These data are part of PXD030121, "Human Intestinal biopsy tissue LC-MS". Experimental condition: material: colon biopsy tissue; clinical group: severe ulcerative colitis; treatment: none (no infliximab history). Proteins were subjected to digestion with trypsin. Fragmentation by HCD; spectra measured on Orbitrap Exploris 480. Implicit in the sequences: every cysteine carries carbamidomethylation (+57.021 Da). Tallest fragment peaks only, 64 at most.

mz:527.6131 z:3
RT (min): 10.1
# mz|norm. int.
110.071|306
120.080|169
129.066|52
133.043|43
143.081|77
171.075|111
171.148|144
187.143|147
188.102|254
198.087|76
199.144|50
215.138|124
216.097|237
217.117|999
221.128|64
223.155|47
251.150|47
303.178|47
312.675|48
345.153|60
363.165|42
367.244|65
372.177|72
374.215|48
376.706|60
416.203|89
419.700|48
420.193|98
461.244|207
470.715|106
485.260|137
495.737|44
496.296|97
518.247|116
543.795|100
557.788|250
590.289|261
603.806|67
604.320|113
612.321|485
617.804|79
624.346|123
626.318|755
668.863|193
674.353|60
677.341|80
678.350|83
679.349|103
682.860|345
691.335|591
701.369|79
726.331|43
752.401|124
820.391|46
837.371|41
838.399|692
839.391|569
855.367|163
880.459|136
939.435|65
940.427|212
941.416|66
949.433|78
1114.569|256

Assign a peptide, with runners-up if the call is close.
RPLEQQQPHHIPT (prob. 99%)

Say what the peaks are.
| m/z | ion |
|---|---|
| 217.117 | y2 |
| 604.320 | y5 |
| 701.369 | y6 |
| 367.244 | b3 |
| 624.346 | b5 |
| 312.675 | b5 2+ |
| 752.401 | b6 |
| 376.706 | b6 2+ |
| 880.459 | b7 |
| 1114.569 | b9 |
| 557.788 | b9 2+ |
| 626.318 | b10 2+ |
| 682.860 | b11 2+ |
| 617.804 | b10-NH3 2+ |
| 674.353 | b11-NH3 2+ |
| 372.177 | PHH internal |
| 485.260 | PHHI internal |
| 110.071 | imm H |

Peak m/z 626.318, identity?
For m/z 626.318, the assignment is b10 2+: the first 10 residues (RPLEQQQPHH), charge 2+.